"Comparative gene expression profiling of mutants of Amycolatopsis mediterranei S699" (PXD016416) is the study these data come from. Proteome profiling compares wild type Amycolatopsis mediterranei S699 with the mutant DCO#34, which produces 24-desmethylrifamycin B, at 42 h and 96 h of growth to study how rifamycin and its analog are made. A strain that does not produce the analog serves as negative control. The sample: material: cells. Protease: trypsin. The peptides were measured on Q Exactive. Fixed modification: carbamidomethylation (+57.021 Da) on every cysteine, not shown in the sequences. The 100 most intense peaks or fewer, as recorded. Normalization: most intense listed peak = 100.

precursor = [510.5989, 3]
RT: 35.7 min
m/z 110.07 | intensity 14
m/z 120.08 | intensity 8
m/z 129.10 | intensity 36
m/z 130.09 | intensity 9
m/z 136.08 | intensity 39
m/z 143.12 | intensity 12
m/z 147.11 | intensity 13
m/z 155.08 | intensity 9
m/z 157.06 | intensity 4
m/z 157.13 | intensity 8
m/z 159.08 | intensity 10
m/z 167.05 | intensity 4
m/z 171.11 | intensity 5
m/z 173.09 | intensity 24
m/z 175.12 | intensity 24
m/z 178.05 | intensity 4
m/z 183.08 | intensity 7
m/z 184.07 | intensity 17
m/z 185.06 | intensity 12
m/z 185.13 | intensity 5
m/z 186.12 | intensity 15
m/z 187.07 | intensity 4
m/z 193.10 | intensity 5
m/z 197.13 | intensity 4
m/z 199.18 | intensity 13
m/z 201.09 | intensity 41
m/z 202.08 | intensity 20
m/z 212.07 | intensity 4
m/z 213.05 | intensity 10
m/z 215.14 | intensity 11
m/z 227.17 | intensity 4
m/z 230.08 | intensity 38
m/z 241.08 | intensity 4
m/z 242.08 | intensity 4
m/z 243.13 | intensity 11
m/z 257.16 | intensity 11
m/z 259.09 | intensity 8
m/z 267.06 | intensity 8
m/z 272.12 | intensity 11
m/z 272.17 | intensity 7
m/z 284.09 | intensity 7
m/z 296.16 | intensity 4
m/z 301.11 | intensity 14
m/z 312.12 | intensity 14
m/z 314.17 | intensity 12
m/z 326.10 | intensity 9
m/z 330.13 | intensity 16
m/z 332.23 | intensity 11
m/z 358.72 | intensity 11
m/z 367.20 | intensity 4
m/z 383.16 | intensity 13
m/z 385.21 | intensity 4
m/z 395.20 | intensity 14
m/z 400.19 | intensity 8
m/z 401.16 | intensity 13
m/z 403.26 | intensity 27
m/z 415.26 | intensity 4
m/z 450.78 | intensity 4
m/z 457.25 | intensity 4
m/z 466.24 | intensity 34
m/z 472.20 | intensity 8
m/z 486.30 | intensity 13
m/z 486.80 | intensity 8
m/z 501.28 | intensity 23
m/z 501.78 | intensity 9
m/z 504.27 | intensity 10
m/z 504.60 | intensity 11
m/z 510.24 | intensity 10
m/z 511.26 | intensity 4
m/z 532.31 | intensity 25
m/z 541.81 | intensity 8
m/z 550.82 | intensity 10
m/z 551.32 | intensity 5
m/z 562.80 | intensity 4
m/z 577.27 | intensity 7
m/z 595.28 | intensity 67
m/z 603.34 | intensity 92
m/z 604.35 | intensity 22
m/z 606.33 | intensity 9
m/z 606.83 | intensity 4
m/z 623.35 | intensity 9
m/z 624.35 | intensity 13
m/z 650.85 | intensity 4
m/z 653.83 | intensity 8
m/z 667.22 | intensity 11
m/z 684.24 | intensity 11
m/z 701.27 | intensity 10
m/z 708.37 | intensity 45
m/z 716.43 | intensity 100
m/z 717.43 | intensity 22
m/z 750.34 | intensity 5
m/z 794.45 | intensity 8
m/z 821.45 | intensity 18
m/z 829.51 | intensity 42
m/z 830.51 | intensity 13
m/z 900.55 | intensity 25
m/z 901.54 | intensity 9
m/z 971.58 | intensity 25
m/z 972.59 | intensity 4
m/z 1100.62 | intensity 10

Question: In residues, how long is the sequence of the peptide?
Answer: Peptide length = 15 residues.

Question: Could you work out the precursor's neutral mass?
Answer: The expression (m/z − 1.00728) × 3 evaluates to 1528.775 Da.

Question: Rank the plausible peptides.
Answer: NDAEEAAIIAEAGKK, near certain

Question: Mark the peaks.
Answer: y1 = 147.11, y3 = 332.23, y4 = 403.26, y5 = 532.31, y6 = 603.34, y7 = 716.43, y7^2 = 358.72, y8 = 829.51, y8^2 = 415.26, y9 = 900.55, y9^2 = 450.78, y10 = 971.58, y10^2 = 486.30, y11^2 = 550.82, y13^2 = 650.85, y14^2 = 708.37, b2 = 230.08, b3 = 301.11, b7 = 701.27, y1-H2O = 129.10, y1-NH3 = 130.09, y11-H2O^2 = 541.81, y12-H2O^2 = 606.33, b2-H2O = 212.07, b2-NH3 = 213.05, b3-NH3 = 284.09, b7-NH3 = 684.24, a2 = 202.08, internal AI-CO = 157.13, internal DA-CO = 159.08, internal AE-CO = 173.09, internal AE-H2O = 183.08, internal AI = 185.13, internal GK = 186.12, internal DA = 187.07, internal II-CO = 199.18, internal AE = 201.09, internal II = 227.17, internal EE-H2O = 241.08, internal AGK = 257.16, internal EE = 259.09, internal EAA = 272.12, internal IAE-H2O = 296.16, internal AEE-H2O = 312.12, internal IAE = 314.17, internal AEE = 330.13, internal EAAI = 385.21, internal AEEA = 401.16, y10^2 iso1 = 486.80, y11^2 iso1 = 551.32, y6 iso1 = 604.35, y12-H2O^2 iso1 = 606.83, y7 iso1 = 717.43, y8 iso1 = 830.51, y10 iso1 = 972.59

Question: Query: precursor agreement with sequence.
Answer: Error in ppm: +1.0 (calculated m/z 510.5984).

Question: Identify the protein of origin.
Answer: Protein translocase subunit SecA (secA, A0A9R0NSB5), residues 472 to 486.